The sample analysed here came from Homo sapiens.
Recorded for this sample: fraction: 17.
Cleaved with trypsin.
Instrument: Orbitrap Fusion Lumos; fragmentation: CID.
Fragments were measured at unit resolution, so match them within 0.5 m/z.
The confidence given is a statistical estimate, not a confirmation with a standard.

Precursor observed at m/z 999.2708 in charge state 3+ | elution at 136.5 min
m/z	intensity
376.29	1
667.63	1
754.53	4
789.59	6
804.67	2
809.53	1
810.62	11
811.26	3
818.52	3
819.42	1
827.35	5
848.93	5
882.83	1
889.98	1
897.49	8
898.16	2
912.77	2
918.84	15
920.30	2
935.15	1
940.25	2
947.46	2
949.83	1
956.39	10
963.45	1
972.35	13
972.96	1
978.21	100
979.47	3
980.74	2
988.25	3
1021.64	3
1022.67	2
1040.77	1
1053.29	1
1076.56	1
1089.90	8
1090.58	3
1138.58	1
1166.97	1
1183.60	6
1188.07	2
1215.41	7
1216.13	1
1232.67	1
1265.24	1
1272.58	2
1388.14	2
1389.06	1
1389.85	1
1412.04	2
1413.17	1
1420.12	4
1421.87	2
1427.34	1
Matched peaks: y5 = 818.52 | y14++ = 988.25 | y16++ = 1215.41 | y16+++ = 810.62 | y19+++ = 918.84 | y20+++ = 956.39 | b7 = 1021.64 | b16++ = 1089.90 | b18++ = 1188.07 | y5 M+1 = 819.42 | b7 M+1 = 1022.67
Candidates, best first:
  (ac)-SLPLNPK(tmt)PFLNGLTGK(tmt)PVM(ox)VK(tmt) (confidence 90%)
Mods: acetylation on the N-terminus, a TMT 6/10/11-plex tag on K7, a TMT 6/10/11-plex tag on K16, oxidation on M19 and a TMT 6/10/11-plex tag on K21
Elemental formula: C131[13C]12H238N29[15N]3O34S
Calculated monoisotopic mass: 2994.7913 Da
Precursor error: -0.2 ppm
Matched intensity: 24%
Species: Homo sapiens
Neutral mass: 2994.791 Da